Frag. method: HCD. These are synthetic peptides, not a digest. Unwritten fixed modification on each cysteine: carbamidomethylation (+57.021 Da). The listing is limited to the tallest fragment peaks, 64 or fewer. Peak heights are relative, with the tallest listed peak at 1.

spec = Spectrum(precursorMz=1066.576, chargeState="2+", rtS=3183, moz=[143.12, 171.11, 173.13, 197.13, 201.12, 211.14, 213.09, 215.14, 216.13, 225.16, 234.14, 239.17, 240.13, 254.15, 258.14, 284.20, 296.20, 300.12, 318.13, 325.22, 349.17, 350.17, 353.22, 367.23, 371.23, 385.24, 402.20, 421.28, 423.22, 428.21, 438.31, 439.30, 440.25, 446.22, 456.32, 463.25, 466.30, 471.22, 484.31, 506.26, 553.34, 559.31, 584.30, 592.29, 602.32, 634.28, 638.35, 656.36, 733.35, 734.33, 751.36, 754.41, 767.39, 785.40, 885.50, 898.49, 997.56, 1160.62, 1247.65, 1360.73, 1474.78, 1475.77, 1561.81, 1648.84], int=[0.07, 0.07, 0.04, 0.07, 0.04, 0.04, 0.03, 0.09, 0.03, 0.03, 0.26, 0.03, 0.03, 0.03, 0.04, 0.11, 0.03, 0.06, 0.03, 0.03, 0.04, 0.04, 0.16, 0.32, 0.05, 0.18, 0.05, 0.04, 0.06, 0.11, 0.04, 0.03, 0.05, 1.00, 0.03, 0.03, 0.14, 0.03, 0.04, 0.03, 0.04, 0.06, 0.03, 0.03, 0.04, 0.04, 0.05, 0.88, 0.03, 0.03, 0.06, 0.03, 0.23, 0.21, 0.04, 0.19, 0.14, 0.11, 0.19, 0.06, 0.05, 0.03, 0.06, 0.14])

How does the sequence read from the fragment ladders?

Precursor record: m/z 1066.576 | charge 2+ | neutral mass 2131.137 Da.

The y ions, taken from the C-terminus, build up from water plus a proton (19.018):
y2 234.14: +215.12 = a gap, perhaps K + S
y3 349.17: +115.03 = D
y4 446.22: +97.05 = P
y5 559.31: +113.09 = L/I
y6 656.36: +97.05 = P
y7 785.40: +129.04 = E
y8 898.49: +113.09 = L/I
y9 997.56: +99.07 = V
y10 1160.62: +163.06 = Y
y11 1247.65: +87.03 = S
y12 1360.73: +113.08 = L/I
y13 1474.78: +114.05 = N
y14 1561.81: +87.03 = S
y15 1648.84: +87.03 = S
Final y -> MH+: 483.30 = residues left unassigned

From the N-terminus, the b series, with one proton (1.007) as its origin:
b2 171.11: +170.10 = a gap, perhaps A + V, or G + L/I
b3 284.20: +113.09 = L/I
b4 385.24: +101.04 = T
b5 484.31: +99.07 = V
b 885.50: +401.19 = residues left unassigned

That gives [170.10 Da]LTVSSNLSYVLEPLPD[215.12 Da]; these steps do not settle the rest. Mass does not tell L from I, so L stands for either.

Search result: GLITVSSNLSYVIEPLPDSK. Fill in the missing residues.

GL weighs 170.106, for the gap of 170.10.
SK weighs 215.127, for the gap of 215.12.
The peptide's calculated mass is 2131.141 Da.

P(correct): 99%
Peaks accounted for: y4 446.22, y6 656.36, b4-H2O 367.23, y2 234.14, y7-H2O 767.39, y7 785.40, y11 1247.65, y8 898.49, b4 385.24, b5-H2O 466.30, y9 997.56, y15 1648.84, b3 284.20, y10 1160.62, y4-H2O 428.21, internal-IT 215.14, b2 171.11, internal-IT-H2O 197.13, a2 143.12, y5 559.31, internal-PDS 300.12, y14 1561.81, internal-PLPD 423.22, y12 1360.73, y13 1474.78, y6-H2O 638.35, internal-SSNL 402.20, internal-TV-CO 173.13, internal-SYV 350.17, b5 484.31, b9 885.50, internal-PL 211.14, b6-H2O 553.34, internal-TV 201.12, y3 349.17, internal-PD 213.09, y2-H2O 216.13, internal-LSYV 463.25, b8-H2O 754.41, a5 456.32